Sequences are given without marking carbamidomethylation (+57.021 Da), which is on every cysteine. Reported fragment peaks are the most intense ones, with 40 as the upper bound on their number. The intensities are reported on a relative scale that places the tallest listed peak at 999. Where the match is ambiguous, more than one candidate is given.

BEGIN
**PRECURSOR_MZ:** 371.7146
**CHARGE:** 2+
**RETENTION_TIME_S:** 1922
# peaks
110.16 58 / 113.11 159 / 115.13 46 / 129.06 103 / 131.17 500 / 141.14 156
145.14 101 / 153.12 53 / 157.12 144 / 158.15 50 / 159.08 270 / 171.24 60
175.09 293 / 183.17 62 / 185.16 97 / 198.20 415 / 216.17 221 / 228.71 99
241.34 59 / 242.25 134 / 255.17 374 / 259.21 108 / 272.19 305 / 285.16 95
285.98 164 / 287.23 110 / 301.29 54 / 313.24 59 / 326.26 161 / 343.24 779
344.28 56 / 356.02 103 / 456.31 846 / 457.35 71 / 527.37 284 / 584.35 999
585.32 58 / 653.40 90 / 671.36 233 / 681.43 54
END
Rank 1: ASGAIAPR [confident]
PTMs: none
Molecular formula: C31H55N11O10
Theoretical neutral mass: 741.4133 Da
Error: +1.8 ppm
Protein match: Uncharacterized protein (SPN3US_0039, G5DED2)
Position in protein: 272-279
Organism: Salmonella phage
Precursor neutral mass: 741.415 Da
What each peak is:
| m/z | ion |
|---|---|
| 131.17 | a2 |
| 141.14 | b2-H2O |
| 157.12 | y1-H2O |
| 159.08 | b2 |
| 175.09 | y1 |
| 198.20 | b3-H2O |
| 216.17 | b3 |
| 228.71 | y4(2+) |
| 255.17 | y2-NH3 |
| 272.19 | y2 |
| 287.23 | b4 |
| 326.26 | y3-NH3 |
| 343.24 | y3 |
| 456.31 | y4 |
| 457.35 | y4 13C |
| 527.37 | y5 |
| 584.35 | y6 |
| 585.32 | y6 13C |
| 653.40 | y7-H2O |
| 671.36 | y7 |

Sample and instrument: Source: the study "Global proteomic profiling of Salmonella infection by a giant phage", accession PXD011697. The sample was prepared from Salmonella phage SPN3US. The sample: material: cells; medium: M9CA medium with glucose. Proteolysis was carried out with trypsin. Acquisition instrument: Orbitrap Fusion Lumos. Fragments were measured at unit resolution, so match them within 0.5 m/z.